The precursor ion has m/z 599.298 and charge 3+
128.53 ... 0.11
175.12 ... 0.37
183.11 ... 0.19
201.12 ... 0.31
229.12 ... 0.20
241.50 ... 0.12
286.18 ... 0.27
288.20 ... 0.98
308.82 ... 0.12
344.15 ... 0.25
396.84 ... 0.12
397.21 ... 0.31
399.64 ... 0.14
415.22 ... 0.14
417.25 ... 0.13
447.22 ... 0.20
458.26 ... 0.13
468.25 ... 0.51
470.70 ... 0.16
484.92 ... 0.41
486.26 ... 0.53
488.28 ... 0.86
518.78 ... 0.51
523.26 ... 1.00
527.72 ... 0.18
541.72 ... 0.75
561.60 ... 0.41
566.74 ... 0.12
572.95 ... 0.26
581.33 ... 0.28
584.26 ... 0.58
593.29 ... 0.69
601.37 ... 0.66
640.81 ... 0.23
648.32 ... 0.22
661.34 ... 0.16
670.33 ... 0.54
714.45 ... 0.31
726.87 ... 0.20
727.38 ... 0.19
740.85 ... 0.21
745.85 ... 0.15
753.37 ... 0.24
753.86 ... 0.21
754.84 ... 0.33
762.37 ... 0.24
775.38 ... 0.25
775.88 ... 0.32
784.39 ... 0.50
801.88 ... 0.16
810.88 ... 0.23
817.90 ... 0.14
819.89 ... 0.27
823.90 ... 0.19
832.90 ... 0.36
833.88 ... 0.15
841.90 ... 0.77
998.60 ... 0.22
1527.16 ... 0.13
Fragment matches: 175.12 [y1 +R], 288.20 [y2 +I], 417.25 [y3 +E], 488.28 [y4 +A], 601.37 [y5 +I], 714.45 [y6 +L], 998.60 [y9 +GLN], 670.33 [y12++ +STD(ca)], 726.87 [y13++ +I], 484.92 [y13+++], 784.39 [y14++ +D], 523.26 [y14+++], 841.90 [y15++ +D], 561.60 [y15+++], 229.12 [b2 +LD], 344.15 [b3 +D], 775.38 [y14-H2O++], 775.88 [y14-NH3++], 832.90 [y15-H2O++], 201.12 [a2], 593.29 [precursor-H2O+++]
Top hit: LDDISTDGLNLIAEIR, carrying a calcium ion in place of two protons (+37.947 Da) at an undetermined site
Assignment confidence: 90%
Could also be: none
Protein: Probable transaldolase (tal, F0R9Y7) | Protein's organism: Cellulophaga lytica

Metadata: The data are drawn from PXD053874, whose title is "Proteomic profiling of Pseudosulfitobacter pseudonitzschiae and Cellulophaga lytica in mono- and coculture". Species listed for the study: Cellulophaga lytica and Pseudosulfitobacter pseudonitzschiae. Sample conditions: material: cells from agar colonies; medium: RMAR agar (1.2% agar). Digestion of the proteins employed trypsin. MS/MS on Orbitrap Exploris 480, fragmentation by HCD.